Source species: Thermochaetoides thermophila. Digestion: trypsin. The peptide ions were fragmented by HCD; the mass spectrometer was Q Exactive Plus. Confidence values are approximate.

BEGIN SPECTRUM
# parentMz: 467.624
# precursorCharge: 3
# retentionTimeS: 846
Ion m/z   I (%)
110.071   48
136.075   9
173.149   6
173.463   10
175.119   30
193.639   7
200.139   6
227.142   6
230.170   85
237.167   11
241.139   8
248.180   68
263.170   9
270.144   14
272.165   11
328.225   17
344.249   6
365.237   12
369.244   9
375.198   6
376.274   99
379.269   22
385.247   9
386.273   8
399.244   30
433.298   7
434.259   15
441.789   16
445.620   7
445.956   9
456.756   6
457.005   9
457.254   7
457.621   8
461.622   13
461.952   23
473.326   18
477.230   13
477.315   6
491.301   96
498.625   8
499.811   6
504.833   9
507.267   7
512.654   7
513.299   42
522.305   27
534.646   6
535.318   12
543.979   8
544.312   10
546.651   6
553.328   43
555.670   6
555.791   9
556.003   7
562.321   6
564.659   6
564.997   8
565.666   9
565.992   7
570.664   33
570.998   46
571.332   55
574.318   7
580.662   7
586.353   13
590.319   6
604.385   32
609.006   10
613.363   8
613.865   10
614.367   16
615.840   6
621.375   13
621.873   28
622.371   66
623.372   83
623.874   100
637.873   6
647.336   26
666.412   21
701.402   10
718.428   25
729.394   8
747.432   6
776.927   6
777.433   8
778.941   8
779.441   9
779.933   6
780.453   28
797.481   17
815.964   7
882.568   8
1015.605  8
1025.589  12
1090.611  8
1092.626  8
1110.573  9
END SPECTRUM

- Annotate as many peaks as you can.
  y1 at 376.274, y2 at 491.301, y3 at 604.385, y4 at 718.428, y7 at 1015.605, b1 at 386.273, b1++ at 193.639, b5 at 797.481, b5++ at 399.244, b7 at 1025.589, b7++ at 513.299, y4-NH3 at 701.402, b3-NH3 at 553.328, b4-NH3 at 666.412, b5-NH3 at 780.453, p-H2O+++ at 461.622, p-NH3+++ at 461.952, cleaved tag at 230.170

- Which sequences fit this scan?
  (+229.16)-RPSINIDK(+229.16)
Posterior probability: 98%

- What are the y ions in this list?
  y1, y2, y3, y4 and y7.

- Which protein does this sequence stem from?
  Large ribosomal subunit protein uL15 (CTHT_0067510, G0SGT6, Chaetomium thermophilum), residues 85 to 92.

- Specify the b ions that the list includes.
  b1, b5 and b7.